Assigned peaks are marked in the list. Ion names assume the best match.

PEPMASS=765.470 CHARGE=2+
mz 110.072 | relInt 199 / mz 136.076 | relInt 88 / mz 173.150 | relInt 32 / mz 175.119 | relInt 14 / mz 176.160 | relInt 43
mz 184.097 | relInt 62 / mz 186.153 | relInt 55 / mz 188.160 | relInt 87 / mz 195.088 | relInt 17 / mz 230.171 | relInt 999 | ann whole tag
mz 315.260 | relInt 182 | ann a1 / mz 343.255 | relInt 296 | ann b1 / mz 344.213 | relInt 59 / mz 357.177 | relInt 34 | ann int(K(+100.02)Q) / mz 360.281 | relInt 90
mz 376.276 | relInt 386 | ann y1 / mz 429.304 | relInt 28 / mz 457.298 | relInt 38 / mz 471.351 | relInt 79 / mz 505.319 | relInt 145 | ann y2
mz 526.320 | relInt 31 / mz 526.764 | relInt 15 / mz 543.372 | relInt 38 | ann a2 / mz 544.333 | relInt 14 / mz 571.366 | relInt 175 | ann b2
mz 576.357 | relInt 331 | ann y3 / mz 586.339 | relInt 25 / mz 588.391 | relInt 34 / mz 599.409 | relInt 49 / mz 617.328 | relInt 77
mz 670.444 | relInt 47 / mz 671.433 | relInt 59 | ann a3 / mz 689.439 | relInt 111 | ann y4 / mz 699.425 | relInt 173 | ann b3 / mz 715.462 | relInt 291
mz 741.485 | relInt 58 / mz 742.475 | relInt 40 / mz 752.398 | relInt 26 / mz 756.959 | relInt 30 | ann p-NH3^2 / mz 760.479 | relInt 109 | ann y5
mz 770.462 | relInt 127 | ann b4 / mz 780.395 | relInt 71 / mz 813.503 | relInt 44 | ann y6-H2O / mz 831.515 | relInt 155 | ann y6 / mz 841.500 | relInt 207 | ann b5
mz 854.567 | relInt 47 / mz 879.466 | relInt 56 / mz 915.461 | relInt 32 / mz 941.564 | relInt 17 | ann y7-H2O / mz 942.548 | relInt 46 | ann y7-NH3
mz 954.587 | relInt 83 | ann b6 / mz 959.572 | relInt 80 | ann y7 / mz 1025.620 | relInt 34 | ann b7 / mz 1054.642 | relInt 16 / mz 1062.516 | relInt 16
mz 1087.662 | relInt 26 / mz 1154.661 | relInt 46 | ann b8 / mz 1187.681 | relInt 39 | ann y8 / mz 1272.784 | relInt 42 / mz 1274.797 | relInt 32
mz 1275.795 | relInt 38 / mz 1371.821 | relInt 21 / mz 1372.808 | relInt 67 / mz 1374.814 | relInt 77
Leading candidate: (+229.16)-LK(+100.02)QAAIAEK(+229.16)
Est. probability: 0.90
Close rivals: -
Monoisotopic mass: 1528.9230 Da | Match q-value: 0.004 | Taxon: Mus musculus

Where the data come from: The analysed material came from Mus musculus. Recorded for this sample: strain: C57BL/6 background; material: tibialis anterior muscle; health: mixed: healthy and Duchenne muscular dystrophy models; time: 80 weeks of age; multiplexed genotypes: wild type, mdx, mdx52 (3 mice each); fraction: IEF fraction 56. Protein digestion was performed with trypsin. Fragmentation was carried out by HCD, with Q Exactive as the instrument.